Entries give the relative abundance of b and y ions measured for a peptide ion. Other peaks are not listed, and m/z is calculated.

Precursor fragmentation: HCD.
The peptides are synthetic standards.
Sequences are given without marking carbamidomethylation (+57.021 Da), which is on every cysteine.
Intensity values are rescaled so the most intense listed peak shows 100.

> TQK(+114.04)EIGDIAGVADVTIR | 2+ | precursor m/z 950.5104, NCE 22
'1670.907','12' y15
'1511.770','15' b14
'1428.769','32' y14
'1299.727','32' y13
'1297.675','14' b12
'1226.638','35' b11
'1186.643','98' y12
'1129.621','15' y11
'1070.548','40' b9
'1014.594','25' y10
'999.511','40' b8
'901.510','64' y9
'886.427','29' b7
'835.957','100' y15(2+)
'830.473','58' y8
'773.452','10' y7
'771.400','10' b6
'714.378','45' b5
'674.383','37' y6
'603.346','15' y5
'601.294','26' b4
'488.319','15' y4
'472.251','26' b3
'389.251','20' y3
'175.119','15' y1

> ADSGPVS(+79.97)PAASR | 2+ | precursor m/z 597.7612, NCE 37
'1008.451','3' y10
'921.419','4' y9
'864.398','5' y8
'668.276','13' y6
'501.278','100' y5
'461.213','6' y9(2+)
'432.702','29' y8(2+)
'428.178','2' b5
'404.225','9' y4
'333.188','14' y3
'331.125','3' b4
'274.103','3' b3
'262.151','13' y2
'187.071','21' b2
'175.119','12' y1

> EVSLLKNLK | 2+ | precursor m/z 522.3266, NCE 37
'914.603','3' y8
'815.535','100' y7
'784.456','3' b7
'728.503','26' y6
'615.419','95' y5
'502.335','71' y4
'457.805','5' y8(2+)
'429.234','3' b4
'408.271','45' y7(2+)
'374.240','66' y3
'364.755','13' y6(2+)
'316.150','11' b3
'308.213','5' y5(2+)
'260.197','13' y2
'229.118','32' b2
'147.113','37' y1

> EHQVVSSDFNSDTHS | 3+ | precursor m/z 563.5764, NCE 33
'1096.418','6' y10
'1029.464','5' b9
'1009.386','6' y9
'922.354','10' y8
'882.395','45' b8
'807.327','25' y7
'680.336','13' b6
'660.258','67' y6
'593.304','66' b5
'546.215','67' y5
'494.236','100' b4
'459.183','27' y4
'404.167','7' y7(2+)
'395.167','86' b3
'344.156','39' y3
'340.672','4' b6(2+)
'330.633','3' y6(2+)
'297.156','3' b5(2+)
'267.109','40' b2
'243.109','47' y2
'106.050','8' y1

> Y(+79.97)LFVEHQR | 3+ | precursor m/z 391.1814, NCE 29
'815.416','7' y6
'668.347','37' y5
'569.279','100' y4
'504.189','2' b3
'464.754','6' y7(2+)
'440.236','44' y3
'408.212','53' y6(2+)
'357.121','6' b2
'334.677','32' y5(2+)
'303.178','17' y2
'285.143','10' y4(2+)
'220.622','14' y3(2+)
'175.119','17' y1

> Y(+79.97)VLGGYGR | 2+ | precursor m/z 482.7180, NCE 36
'721.399','4' y7
'622.331','100' y6
'509.247','96' y5
'452.225','14' y4
'395.204','4' y3
'343.105','15' b2
'232.140','5' y2
'175.119','11' y1

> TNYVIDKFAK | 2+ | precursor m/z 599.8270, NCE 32
'1097.599','2' y9
'1052.541','2' b9
'983.556','44' y8
'981.504','3' b8
'820.493','51' y7
'721.424','71' y6
'706.341','1' b6
'608.340','23' y5
'591.314','12' b5
'549.303','8' y9(2+)
'493.313','21' y4
'492.282','13' y8(2+)
'491.256','4' b8(2+)
'478.230','9' b4
'410.750','3' y7(2+)
'379.161','46' b3
'365.218','15' y3
'361.216','1' y6(2+)
'218.150','9' y2
'216.098','100' b2
'147.113','11' y1

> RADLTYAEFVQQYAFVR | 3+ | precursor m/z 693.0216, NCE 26
'1422.701','2' b12
'1294.643','8' b11
'1286.653','3' y10
'1166.584','29' b10
'1157.610','9' y9
'1067.516','66' b9
'1010.542','23' y8
'920.447','100' b8
'911.473','91' y7
'828.904','4' b14(2+)
'793.386','11' b13(2+)
'791.405','25' b7
'783.415','60' y6
'720.367','24' b6
'711.854','14' b12(2+)
'655.356','54' y5
'647.825','3' b11(2+)
'583.796','10' b10(2+)
'579.309','5' y9(2+)
'557.304','10' b5
'534.261','24' b9(2+)
'505.775','5' y8(2+)
'492.293','33' y4
'460.727','22' b8(2+)
'456.240','12' y7(2+)
'421.256','31' y3
'396.206','13' b7(2+)
'392.211','2' y6(2+)
'360.687','2' b6(2+)
'343.172','2' b3
'328.182','1' y5(2+)
'274.187','14' y2
'175.119','17' y1

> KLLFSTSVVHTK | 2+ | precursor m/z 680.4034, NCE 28
'1231.704','34' y11
'1213.694','6' b11
'1118.620','100' y10
'1112.646','18' b10
'1005.536','95' y9
'975.587','31' b9
'876.519','10' b8
'858.468','82' y8
'777.451','5' b7
'771.436','27' y7
'690.419','6' b6
'670.388','23' y6
'616.356','26' y11(2+)
'607.351','40' b11(2+)
'589.371','10' b5
'583.356','8' y5
'559.814','15' y10(2+)
'556.827','32' b10(2+)
'503.272','6' y9(2+)
'502.339','27' b4
'484.288','26' y4
'429.738','2' y8(2+)
'386.222','8' y7(2+)
'385.219','61' y3
'355.270','48' b3
'248.160','52' y2
'242.186','40' b2
'147.113','10' y1

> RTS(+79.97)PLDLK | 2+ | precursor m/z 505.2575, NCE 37
'750.318','35' b6
'585.361','7' y5
'425.154','5' b3
'375.224','8' y3
'260.197','67' y2
'258.156','13' b2
'147.113','100' y1

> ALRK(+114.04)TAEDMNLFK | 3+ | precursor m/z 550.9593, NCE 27
'1068.503','5' y9
'999.522','3' b8
'967.455','47' y8
'896.418','100' y7
'884.495','6' b7
'790.417','12' y12(2+)
'767.376','97' y6
'755.452','15' b6
'752.882','4' b12(2+)
'733.875','40' y11(2+)
'684.415','19' b5
'679.348','19' b11(2+)
'652.349','41' y5
'622.806','21' b10(2+)
'583.367','10' b4
'565.785','5' b9(2+)
'521.308','22' y4
'500.265','18' b8(2+)
'442.751','18' b7(2+)
'407.265','8' y3
'378.230','38' b6(2+)
'342.711','26' b5(2+)
'341.230','9' b3
'326.678','3' y5(2+)
'294.181','37' y2
'292.187','4' b4(2+)
'185.128','11' b2
'147.113','30' y1

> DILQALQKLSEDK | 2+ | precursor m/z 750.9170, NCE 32
'1272.716','29' y11
'1159.632','58' y10
'1031.573','100' y9
'960.536','55' y8
'847.452','45' y7
'719.393','33' y6
'693.404','19' y12(2+)
'636.862','81' y11(2+)
'591.298','35' y5
'580.320','38' y10(2+)
'541.298','28' b5
'478.214','17' y4
'470.261','16' b4
'262.140','26' y2
'229.118','81' b2
'147.113','37' y1